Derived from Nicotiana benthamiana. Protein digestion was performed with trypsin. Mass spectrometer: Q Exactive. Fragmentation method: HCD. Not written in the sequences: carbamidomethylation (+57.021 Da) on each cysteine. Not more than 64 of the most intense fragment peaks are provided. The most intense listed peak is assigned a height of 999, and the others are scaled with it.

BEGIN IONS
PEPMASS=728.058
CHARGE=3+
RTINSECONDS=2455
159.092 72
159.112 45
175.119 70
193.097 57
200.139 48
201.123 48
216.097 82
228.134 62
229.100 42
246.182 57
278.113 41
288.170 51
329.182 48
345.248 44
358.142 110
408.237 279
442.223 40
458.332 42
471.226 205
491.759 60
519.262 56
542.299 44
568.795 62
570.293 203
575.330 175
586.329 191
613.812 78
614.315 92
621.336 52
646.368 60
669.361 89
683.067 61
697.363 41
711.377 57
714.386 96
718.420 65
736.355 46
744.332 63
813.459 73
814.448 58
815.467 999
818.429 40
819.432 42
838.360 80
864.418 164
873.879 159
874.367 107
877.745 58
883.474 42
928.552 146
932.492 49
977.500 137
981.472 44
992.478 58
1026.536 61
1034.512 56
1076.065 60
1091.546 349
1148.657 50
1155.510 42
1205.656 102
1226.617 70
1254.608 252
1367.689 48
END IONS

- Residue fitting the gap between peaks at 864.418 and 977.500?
  Gap: 113.082 | Match: leucine or isoleucine (L/I) | Residue mass: 113.084

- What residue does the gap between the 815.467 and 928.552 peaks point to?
  Gap of 113.085 observed, consistent with residue mass 113.084 for leucine or isoleucine (L/I).

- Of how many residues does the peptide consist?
  20 residues long.

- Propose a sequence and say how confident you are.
  VSSPHIDQLGGYLPMELVVK
Confidence: confident, 99%

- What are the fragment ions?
  159.112 (a2) | 228.134 (int LGG) | 229.100 (int PM) | 246.182 (y2) | 278.113 (int GGY) | 345.248 (y3) | 358.142 (int PME) | 408.237 (y7²⁺) | 458.332 (y4) | 471.226 (int LPME) | 570.293 (int PMELV) | 621.336 (b6) | 669.361 (int PMELVV) | 718.420 (y6) | 736.355 (b7) | 815.467 (y7) | 864.418 (b8) | 928.552 (y8) | 977.500 (b9) | 1034.512 (b10) | 1091.546 (b11) | 1205.656 (y11) | 1226.617 (a12) | 1254.608 (b12) | 1367.689 (b13)

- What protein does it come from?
  Probable quinone oxidoreductase isoform X1 (LOC104222915, A0A1U7WD16, Nicotiana sylvestris), residues 208 to 227; number of other genes with the same peptide: 1.

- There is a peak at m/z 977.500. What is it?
  For m/z 977.500, the assignment is b9: the first 9 residues (VSSPHIDQL), charge 1+.